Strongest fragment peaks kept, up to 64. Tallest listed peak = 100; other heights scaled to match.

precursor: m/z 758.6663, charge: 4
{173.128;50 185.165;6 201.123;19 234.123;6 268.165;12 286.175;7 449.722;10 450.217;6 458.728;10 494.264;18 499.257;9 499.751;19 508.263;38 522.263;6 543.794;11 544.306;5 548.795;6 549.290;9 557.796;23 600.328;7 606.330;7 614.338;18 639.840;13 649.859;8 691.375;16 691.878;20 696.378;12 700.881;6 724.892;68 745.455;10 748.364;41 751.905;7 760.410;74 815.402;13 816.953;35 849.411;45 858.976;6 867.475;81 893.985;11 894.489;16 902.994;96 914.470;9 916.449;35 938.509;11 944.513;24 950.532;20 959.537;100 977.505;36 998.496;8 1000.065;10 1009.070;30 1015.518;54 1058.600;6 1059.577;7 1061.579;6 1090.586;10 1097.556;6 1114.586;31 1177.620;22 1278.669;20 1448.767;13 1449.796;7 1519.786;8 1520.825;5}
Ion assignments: a2 at 173.128, b2 at 201.123, internal LAT-18 at 268.165, internal LAT at 286.175, b9-18^2+ at 449.722, b9-17^2+ at 450.217, b9^2+ at 458.728, b10-18^2+ at 499.257, b10-17^2+ at 499.751, b10^2+ at 508.263, y4 at 522.263, b11-18^2+ at 548.795, b11^2+ at 557.796, b12^2+ at 614.338, y11^2+ at 639.840, b13^2+ at 649.859, b14-18^2+ at 691.375, b14-18^2+ 13C at 691.878, y12^2+ at 696.378, y13^2+ at 724.892, y6 at 748.364, y14^2+ at 760.410, y15^2+ at 816.953, y7 at 849.411, y16^2+ at 867.475, y17-18^2+ at 893.985, y17-17^2+ at 894.489, y17^2+ at 902.994, b9 at 916.449, y27^3+ at 944.513, y18-18^2+ at 950.532, y18^2+ at 959.537, y8 at 977.505, b10-17 at 998.496, y19-18^2+ at 1000.065, y19^2+ at 1009.070, b10 at 1015.518, y20^2+ at 1058.600, y9 at 1090.586, b11-17 at 1097.556, b11 at 1114.586, y10 at 1177.620, y11 at 1278.669, y13 at 1448.767
Best hit: SLGSNNKTNVVLATLAGLTSLKTPEEFAR
How sure: 0.99
Mods: none | Formula: C132H223N37O44 | Theoretical neutral mass: 3030.6350 Da | Precursor mass error: +0.4 ppm | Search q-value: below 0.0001 | Precursor neutral mass: 3030.636 Da

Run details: Experimental condition: material: cell lysate; treatment: vehicle (DMSO); time: 4 h. enzyme=trypsin. MS instrument: Orbitrap Fusion.